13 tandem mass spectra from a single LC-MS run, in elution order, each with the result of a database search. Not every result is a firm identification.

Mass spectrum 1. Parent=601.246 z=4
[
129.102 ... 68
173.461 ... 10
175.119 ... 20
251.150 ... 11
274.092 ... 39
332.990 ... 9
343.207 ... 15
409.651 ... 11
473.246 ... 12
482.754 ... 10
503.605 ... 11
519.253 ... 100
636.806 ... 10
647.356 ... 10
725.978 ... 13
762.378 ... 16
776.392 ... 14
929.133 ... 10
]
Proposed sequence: KPEDSERDS[Phospho]DEEEEKSQER 0.30; else KPEDS[Phospho]ERDSDEEEEKSQER 0.30
The peaks do not settle the modification site.
Peak identities under the best match:
y4	519.253
y1	175.119
y6	776.392
y5	647.356

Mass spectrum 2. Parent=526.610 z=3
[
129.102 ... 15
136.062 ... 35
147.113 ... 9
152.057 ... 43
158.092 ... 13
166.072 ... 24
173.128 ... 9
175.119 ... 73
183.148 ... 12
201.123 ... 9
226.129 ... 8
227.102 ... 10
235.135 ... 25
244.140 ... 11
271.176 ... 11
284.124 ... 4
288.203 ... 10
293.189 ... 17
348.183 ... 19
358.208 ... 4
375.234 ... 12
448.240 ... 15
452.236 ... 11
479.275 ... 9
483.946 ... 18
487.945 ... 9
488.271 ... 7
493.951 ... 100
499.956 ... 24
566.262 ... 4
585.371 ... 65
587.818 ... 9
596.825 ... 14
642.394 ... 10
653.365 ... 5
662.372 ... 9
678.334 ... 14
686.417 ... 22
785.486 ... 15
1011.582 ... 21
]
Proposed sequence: RSS[Phospho]RPEVTPISLR 0.70; else RS[Phospho]SRPEVTPISLR 0.30
The peaks do not settle the modification site.
Peak identities under the best match:
p-H3PO4+++	493.951
y1	175.119
y5	585.371
b4-H3PO4++	235.135
y6	686.417
y9	1011.582
b6-H3PO4++	348.183
y5++	293.189
b8-H3PO4++	448.240
y7	785.486
b11-H3PO4++	596.825
y1-NH3	158.092
y3	375.234
b2	244.140
y2-NH3	271.176
int PE	227.102
y2	288.203
y12-H3PO4++	662.372
int VT-CO	173.128
int VT	201.123
b2-H2O	226.129
b12-H3PO4++	653.365
y3-NH3	358.208
b4++	284.124

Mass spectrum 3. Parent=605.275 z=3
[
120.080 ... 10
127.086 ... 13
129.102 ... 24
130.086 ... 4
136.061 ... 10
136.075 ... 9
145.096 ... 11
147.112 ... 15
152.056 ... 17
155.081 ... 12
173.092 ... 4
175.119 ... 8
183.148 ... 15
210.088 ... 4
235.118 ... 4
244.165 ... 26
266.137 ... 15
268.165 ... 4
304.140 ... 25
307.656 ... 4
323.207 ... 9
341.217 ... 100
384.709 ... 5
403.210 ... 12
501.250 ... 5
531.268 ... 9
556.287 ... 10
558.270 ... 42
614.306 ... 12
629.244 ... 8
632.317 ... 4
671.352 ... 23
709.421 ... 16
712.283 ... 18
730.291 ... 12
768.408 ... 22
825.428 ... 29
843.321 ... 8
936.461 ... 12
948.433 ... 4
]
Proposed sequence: S[Phospho]PHVQTMQGPLGC[Carbamidomethyl]PPK 0.99
Residues the ladder does not order: S1-Q5, M7-Q8
Peak identities:
y3	341.217
y5	558.270
y8	825.428
y2	244.165
b3-H3PO4	304.140
y1-H2O	129.102
y6	671.352
y7	768.408
b6-H2O	712.283
y1	147.112
b5-H3PO4++	266.137
int GP-CO	127.086
y9-NH3	936.461
int GP	155.081
b6	730.291
b4-H3PO4	403.210
y3-H2O	323.207
b5-H3PO4	531.268
b5	629.244
b7-H2O	843.321
y4	501.250
y7++	384.709
y1-NH3	130.086
b9-H3PO4	948.433
int GPL	268.165
b6-H3PO4	632.317
int PH	235.118

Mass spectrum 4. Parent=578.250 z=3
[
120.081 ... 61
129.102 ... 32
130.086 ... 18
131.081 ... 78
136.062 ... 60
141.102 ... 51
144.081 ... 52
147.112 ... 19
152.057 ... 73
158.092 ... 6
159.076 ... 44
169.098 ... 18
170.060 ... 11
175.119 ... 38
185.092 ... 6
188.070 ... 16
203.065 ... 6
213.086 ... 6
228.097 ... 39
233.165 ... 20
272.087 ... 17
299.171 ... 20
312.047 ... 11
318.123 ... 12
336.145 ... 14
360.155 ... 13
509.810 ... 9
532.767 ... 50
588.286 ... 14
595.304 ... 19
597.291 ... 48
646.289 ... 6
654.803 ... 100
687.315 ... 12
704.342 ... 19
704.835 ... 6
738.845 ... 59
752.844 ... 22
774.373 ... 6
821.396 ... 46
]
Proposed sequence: SAS[Phospho]VDESRPEFIC[Carbamidomethyl]R 0.99
Residues the ladder does not order: S1-A2, S7-R8, P9-E10, F11-C13
Peak identities:
y10++	654.803
a2	131.081
F immonium	120.081
y12-H3PO4++	738.845
y8++	532.767
y9++	597.291
y6	821.396
b2	159.076
b3-H3PO4	228.097
y1	175.119
y11++	704.342
y4	595.304
y9-H2O++	588.286
y2-NH3	318.123
y13-H3PO4++	774.373
y1-NH3	158.092
y10-NH3++	646.289

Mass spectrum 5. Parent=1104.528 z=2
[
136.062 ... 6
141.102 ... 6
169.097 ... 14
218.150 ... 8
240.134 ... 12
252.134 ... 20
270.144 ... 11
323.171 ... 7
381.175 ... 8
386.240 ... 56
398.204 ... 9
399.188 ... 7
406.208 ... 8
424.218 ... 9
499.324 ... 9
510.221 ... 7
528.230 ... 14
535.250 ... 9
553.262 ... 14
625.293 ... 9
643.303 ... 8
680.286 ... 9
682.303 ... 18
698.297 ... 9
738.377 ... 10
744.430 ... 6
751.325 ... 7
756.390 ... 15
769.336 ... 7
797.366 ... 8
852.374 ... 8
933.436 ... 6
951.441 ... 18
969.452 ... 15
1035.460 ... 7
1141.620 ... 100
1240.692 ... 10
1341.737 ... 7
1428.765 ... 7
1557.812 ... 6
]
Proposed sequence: AT[Phospho]PATEESTVPATQSSALPAAK 0.55; else ATPAT[Phospho]EESTVPATQSSALPAAK 0.45
The peaks do not settle the modification site.
Peak identities under the best match:
y12	1141.620
y4	386.240
b3-H3PO4	252.134
b7-H3PO4	682.303
b10-H3PO4	969.452
int PA	169.097
int PATEE	528.230
b6-H3PO4	553.262
int PAA	240.134
int PAT	270.144
y13	1240.692
b5-H3PO4	424.218
y5	499.324
int PATQ	398.204
y2	218.150
b4-H3PO4	323.171
int PATE	399.188
b8-H3PO4	769.336
y15	1428.765
y14	1341.737
y8	744.430
int PA-CO	141.102
y16	1557.812

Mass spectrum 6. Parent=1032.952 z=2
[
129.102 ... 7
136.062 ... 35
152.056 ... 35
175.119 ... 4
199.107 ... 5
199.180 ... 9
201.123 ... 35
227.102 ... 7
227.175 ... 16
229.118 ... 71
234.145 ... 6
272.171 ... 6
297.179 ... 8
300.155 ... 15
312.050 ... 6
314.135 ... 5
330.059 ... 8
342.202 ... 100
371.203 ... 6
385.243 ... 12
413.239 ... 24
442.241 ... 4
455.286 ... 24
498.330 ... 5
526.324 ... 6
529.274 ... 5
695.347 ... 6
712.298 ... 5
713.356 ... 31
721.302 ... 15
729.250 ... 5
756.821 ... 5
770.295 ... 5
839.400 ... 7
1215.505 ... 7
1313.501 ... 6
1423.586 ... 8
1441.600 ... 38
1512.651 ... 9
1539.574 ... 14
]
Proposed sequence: DIILAPESC[Carbamidomethyl]EGS[Phospho]PSSAHSK 0.95
Residues the ladder does not order: D1-I2, P6-S12, P13-S14, S18-K19
Peak identities:
b3	342.202
b2	229.118
y14-H3PO4	1441.600
a2	201.123
y7	713.356
b4	455.286
int II	227.175
y14-H3PO4++	721.302
y14	1539.574
int II-CO	199.180
y1-H2O	129.102
y9-H3PO4	839.400
int PE	227.102
y12-H3PO4	1215.505
b5	526.324
y2	234.145
y7-H2O	695.347
y3	371.203
a5	498.330
y14++	770.295
int PE-CO	199.107
y5	529.274
int PES	314.135
y15-H3PO4++	756.821
y4	442.241

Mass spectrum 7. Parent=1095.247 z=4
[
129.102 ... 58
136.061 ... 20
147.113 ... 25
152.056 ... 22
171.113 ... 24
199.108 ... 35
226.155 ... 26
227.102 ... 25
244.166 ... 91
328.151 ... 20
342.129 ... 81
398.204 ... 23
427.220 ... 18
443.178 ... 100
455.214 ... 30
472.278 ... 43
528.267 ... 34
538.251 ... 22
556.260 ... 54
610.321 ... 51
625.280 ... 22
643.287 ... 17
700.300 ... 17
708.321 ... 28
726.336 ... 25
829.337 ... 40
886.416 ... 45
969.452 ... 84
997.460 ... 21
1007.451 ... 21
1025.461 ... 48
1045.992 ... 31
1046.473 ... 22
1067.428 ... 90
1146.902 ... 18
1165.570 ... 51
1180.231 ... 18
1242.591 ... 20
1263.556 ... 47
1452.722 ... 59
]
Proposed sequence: TPEDISTPPEGTKPC[Carbamidomethyl]LQT[Phospho]PVTSERGS[Phospho]PIVQEPEEASEPK 0.35; else TPEDIST[Phospho]PPEGTKPC[Carbamidomethyl]LQTPVTSERGS[Phospho]PIVQEPEEASEPK 0.10; else TPEDISTPPEGTKPC[Carbamidomethyl]LQTPVTS[Phospho]ERGS[Phospho]PIVQEPEEASEPK 0.10; else TPEDISTPPEGTKPC[Carbamidomethyl]LQT[Phospho]PVTS[Phospho]ERGSPIVQEPEEASEPK 0.05
The peaks do not settle the modification site.
Peak identities under the best match:
b4	443.178
y2	244.166
int PED	342.129
y13	1452.722
y1-H2O	129.102
b5	556.260
int PPEGTK	610.321
y8	886.416
b2	199.108
a5	528.267
int PEDI	455.214
y2-H2O	226.155
b7-H2O	726.336
y1	147.113
a2	171.113
b6-H2O	625.280
b5-H2O	538.251
y11	1242.591
b3	328.151
b6	643.287

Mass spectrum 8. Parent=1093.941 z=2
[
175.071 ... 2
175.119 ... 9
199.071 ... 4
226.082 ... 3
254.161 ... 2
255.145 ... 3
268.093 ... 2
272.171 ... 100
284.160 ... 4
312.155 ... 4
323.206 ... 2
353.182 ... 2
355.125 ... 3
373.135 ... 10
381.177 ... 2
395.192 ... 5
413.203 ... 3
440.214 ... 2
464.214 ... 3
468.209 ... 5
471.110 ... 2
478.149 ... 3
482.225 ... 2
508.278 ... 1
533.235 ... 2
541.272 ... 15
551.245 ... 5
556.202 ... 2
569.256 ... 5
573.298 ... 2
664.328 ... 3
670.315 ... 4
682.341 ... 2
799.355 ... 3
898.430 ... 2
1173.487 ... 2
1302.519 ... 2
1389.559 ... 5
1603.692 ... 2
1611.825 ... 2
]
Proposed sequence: SSS[Phospho]EITLSEC[Carbamidomethyl]DVEEPGDPR 0.75; else S[Phospho]SSEITLSEC[Carbamidomethyl]DVEEPGDPR 0.15; else SS[Phospho]SEITLSEC[Carbamidomethyl]DVEEPGDPR 0.05
The peaks do not settle the modification site.
Peak identities under the best match:
y2	272.171
y5	541.272
b4-H3PO4	373.135
y1	175.119
y12	1389.559
y6	670.315
y2-NH3	255.145
y7	799.355
y2-H2O	254.161
b4	471.110
b2	175.071
y8	898.430
y11	1302.519
y10	1173.487
y14	1603.692

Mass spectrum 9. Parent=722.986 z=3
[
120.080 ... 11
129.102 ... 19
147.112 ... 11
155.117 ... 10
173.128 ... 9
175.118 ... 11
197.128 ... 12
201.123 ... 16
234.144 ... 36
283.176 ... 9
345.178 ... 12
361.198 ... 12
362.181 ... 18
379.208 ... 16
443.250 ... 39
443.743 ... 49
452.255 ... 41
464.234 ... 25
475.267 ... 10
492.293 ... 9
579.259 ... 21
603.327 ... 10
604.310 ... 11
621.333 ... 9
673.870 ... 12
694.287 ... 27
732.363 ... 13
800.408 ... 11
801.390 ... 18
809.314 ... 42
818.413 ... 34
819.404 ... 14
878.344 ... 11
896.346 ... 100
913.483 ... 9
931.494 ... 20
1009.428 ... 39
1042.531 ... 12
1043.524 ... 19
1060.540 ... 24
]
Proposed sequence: QLHIEGAS[Phospho]LELSDDDTESK 0.99
Residues the ladder does not order: Q1-H3, G6-E10, T16-E17
Peak identities:
y8	896.346
y7	809.314
y9	1009.428
int LELS	443.250
y2	234.144
b8-H3PO4	818.413
y6	694.287
y4	464.234
b10-H3PO4	1060.540
y5	579.259
b9-H3PO4	931.494
y1-H2O	129.102
b3-NH3	362.181
b3	379.208
int LS	201.123
b7-NH3	732.363
b3-H2O	361.198
y3-H2O	345.178
b5-NH3	604.310
y1	147.112
b4-NH3	475.267
b5-H2O	603.327
b5	621.333
b4	492.293
int LS-CO	173.128

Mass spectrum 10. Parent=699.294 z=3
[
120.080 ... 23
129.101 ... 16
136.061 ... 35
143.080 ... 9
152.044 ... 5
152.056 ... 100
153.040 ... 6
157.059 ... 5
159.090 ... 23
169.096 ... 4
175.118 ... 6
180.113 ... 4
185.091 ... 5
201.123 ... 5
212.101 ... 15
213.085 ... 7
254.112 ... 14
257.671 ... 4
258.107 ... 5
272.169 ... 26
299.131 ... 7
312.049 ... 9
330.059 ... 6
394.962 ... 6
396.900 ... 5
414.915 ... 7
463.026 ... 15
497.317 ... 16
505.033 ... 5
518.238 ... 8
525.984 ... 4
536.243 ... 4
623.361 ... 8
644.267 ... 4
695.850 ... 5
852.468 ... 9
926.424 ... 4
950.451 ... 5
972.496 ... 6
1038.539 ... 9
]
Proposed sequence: AASS[Phospho]PDGFFWTQGS[Phospho]PKPR 0.55; else AAS[Phospho]SPDGFFWTQGS[Phospho]PKPR 0.35
The peaks do not settle the modification site.
Peak identities under the best match:
y2	272.169
W immonium	159.090
F immonium	120.080
y4	497.317
b3-H2O	212.101
y8-H3PO4	852.468
y9-H3PO4	1038.539
b2	143.080
y6-H3PO4	623.361
b4-H3PO4	299.131
y1	175.118
y8	950.451

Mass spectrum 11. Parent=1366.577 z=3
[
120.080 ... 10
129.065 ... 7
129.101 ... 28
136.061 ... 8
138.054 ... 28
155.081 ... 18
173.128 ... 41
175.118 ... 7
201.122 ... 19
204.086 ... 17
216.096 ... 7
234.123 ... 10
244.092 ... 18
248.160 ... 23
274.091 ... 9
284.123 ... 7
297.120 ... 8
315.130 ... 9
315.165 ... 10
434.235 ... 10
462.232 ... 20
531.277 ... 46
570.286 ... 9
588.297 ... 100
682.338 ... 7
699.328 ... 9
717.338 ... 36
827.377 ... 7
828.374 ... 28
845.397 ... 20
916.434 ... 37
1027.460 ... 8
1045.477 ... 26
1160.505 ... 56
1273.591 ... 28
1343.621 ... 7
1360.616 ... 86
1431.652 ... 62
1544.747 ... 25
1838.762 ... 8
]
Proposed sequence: SLNFQEDDDTS[Phospho]RETFASDTNEALASLDEAQEGPGETK 0.30; else SLNFQEDDDTSRETFAS[Phospho]DTNEALASLDEAQEGPGETK 0.25; else SLNFQEDDDTSRET[Phospho]FASDTNEALASLDEAQEGPGETK 0.15; else SLNFQEDDDT[Phospho]SRETFASDTNEALASLDEAQEGPGETK 0.10
The peaks do not settle the modification site.
Peak identities under the best match:
y6	588.297
y13	1360.616
y14	1431.652
y11	1160.505
y5	531.277
a2	173.128
y9	916.434
y7	717.338
y12	1273.591
y1-H2O	129.101
y8-NH3	828.374
y10	1045.477
y15	1544.747
y2	248.160
y8	845.397
b4	462.232
b2	201.122
int NE	244.092
int GP	155.081
F immonium	120.080
b3	315.165
a4	434.235
y7-H2O	699.328
y6-H2O	570.286
int NEA	315.130
y10-H2O	1027.460
int NEA-H2O	297.120
b16-H3PO4	1838.762
int EGP	284.123
int TN	216.096

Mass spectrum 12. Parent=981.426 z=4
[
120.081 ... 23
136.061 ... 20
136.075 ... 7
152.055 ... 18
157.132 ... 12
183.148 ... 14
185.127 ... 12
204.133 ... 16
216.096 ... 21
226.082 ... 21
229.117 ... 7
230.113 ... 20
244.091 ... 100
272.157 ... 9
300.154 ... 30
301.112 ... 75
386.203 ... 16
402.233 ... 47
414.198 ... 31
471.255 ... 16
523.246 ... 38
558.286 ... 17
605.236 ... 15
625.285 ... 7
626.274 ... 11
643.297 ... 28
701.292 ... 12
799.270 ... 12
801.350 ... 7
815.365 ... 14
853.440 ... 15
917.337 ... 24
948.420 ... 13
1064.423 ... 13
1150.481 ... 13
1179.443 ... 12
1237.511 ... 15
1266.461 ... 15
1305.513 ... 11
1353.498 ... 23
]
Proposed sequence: NEGITQPLPDS[Phospho]PKPMGTDQAIDALSSDFTC[Carbamidomethyl]SS[Phospho]PTGK 0.75; else NEGITQPLPDSPKPMGT[Phospho]DQAIDALSSDFTC[Carbamidomethyl]SS[Phospho]PTGK 0.05
The peaks do not settle the modification site.
Peak identities under the best match:
b2	244.091
b3	301.112
y4	402.233
b4	414.198
int EGI	300.154
b6	643.297
y8	917.337
y12	1353.498
F immonium	120.081
b2-H2O	226.082
a2	216.096
int TQ	230.113
y6-H3PO4	558.286
y2	204.133
a4	386.203
y5-H3PO4	471.255
y11	1266.461
b8	853.440
y10	1179.443
y7-NH3	799.270
int AI	185.127
int AI-CO	157.132
b6-NH3	626.274
int GIT	272.157
b6-H2O	625.285
int ID	229.117

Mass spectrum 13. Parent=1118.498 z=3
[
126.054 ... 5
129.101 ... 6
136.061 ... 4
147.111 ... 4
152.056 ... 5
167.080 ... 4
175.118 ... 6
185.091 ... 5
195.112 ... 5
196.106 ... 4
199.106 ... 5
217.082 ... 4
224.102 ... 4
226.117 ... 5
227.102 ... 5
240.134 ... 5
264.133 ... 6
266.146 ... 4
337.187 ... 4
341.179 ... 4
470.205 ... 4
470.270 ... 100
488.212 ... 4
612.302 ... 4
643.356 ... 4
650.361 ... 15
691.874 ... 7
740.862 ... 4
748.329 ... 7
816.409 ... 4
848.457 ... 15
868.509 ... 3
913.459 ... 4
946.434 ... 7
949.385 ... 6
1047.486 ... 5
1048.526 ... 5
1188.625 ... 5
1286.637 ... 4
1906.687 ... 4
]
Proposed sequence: S[Phospho]PGAFDMSGVGGSLAESVGSPPPAATPTPT[Phospho]PPTR 0.25; else SPGAFDMSGVGGSLAESVGS[Phospho]PPPAATPTPT[Phospho]PPTR 0.25; else SPGAFDMS[Phospho]GVGGSLAESVGSPPPAATPTPT[Phospho]PPTR 0.20; else SPGAFDMSGVGGS[Phospho]LAESVGSPPPAATPTPT[Phospho]PPTR 0.10
The peaks do not settle the modification site.
Peak identities under the best match:
y4	470.270
y6-H3PO4	650.361
y8-H3PO4	848.457
y8	946.434
y6	748.329
y14-H3PO4++	691.874
y1	175.118
y12-H3PO4	1188.625
y9	1047.486
int PAA	240.134
int TP	199.106
int PGA	226.117
int SP	185.091
int PP	195.112
int VGSP	341.179
int PPA	266.146
int PGAFD	488.212
y13-H3PO4++	643.356
b3-H3PO4	224.102
y14++	740.862
b2-H3PO4	167.080
int ES	217.082
int PPAA	337.187

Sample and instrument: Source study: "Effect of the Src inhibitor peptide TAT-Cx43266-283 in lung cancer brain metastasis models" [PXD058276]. Sampled organism(s): Mus musculus. Experimental condition: extract: phosphopeptides (titanium dioxide enrichment). Digestion was done with trypsin. Instrument of acquisition: Q Exactive.